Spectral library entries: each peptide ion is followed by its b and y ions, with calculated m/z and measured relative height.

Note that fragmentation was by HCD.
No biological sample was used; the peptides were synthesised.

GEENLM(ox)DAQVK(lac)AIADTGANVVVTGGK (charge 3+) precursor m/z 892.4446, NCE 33
147.113 28 y(1)
181.605 73 y(4)²⁺
187.071 20 b(2)
204.134 11 y(2)
261.156 37 y(3)
362.203 77 y(4)
430.157 10 b(4)
461.272 66 y(5)
543.241 19 b(5)
560.340 40 y(6)
652.295 9 b(11)²⁺
690.276 23 b(6)
773.452 29 y(8)
805.303 12 b(7)
844.489 29 y(9)
876.340 21 b(8)
901.510 70 y(10)
1002.558 33 y(11)
1004.399 21 b(9)
1103.467 60 b(10)
1117.585 89 y(12)
1188.622 100 y(13)
1301.706 33 y(14)
1372.743 34 y(15)
1374.621 19 b(12)

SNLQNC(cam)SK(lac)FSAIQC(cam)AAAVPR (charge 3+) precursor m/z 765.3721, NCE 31
175.119 86 y(1)
186.124 5 y(3)²⁺
202.082 61 b(2)
257.161 7 y(5)²⁺
272.172 100 y(2)
315.166 29 b(3)
371.240 19 y(3)
442.277 14 y(4)
443.225 36 b(4)
513.314 13 y(5)
557.268 12 b(5)
584.352 25 y(6)
645.835 92 y(12)²⁺
744.382 8 y(7)
869.424 9 y(15)²⁺
962.438 2 b(17)²⁺
990.475 4 y(17)²⁺
1047.017 17 y(18)²⁺
1143.594 5 y(11)
1238.547 1 b(10)
1290.662 11 y(12)

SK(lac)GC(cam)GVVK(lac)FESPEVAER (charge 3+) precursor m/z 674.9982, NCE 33
173.092 3 b(3)²⁺
175.119 38 y(1)
288.155 13 b(2)
304.162 9 y(2)
345.177 7 b(3)
350.685 32 y(6)²⁺
375.199 16 y(3)
394.201 9 y(7)²⁺
474.267 19 y(4)
562.229 7 b(5)
603.310 14 y(5)
632.314 3 y(10)²⁺
700.362 85 y(6)
787.394 99 y(7)
916.437 81 y(8)
1063.505 100 y(9)
1263.622 19 y(10)
1362.690 3 y(11)

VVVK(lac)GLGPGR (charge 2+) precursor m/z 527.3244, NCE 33
175.119 7 y(1)
199.144 52 b(2)
232.140 1 y(2)
298.213 5 b(3)
329.193 9 y(3)
378.722 13 y(7)²⁺
386.215 30 y(4)
428.256 15 y(8)²⁺
477.790 1 y(9)²⁺
498.329 2 b(4)
499.299 11 y(5)
555.350 1 b(5)
556.320 100 y(6)
668.434 1 b(6)
756.436 71 y(7)
855.505 100 y(8)
954.573 7 y(9)

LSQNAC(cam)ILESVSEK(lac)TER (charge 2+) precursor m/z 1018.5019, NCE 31
175.119 53 y(1)
201.123 10 b(2)
304.162 14 y(2)
329.182 9 b(3)
405.209 25 y(3)
443.225 13 b(4)
514.262 29 b(5)
605.325 19 y(4)
734.368 15 y(5)
821.400 60 y(6)
920.468 17 y(7)
1007.500 93 y(8)
1116.535 1 b(10)
1136.543 71 y(9)
1249.627 100 y(10)
1362.711 37 y(11)
1593.779 1 y(13)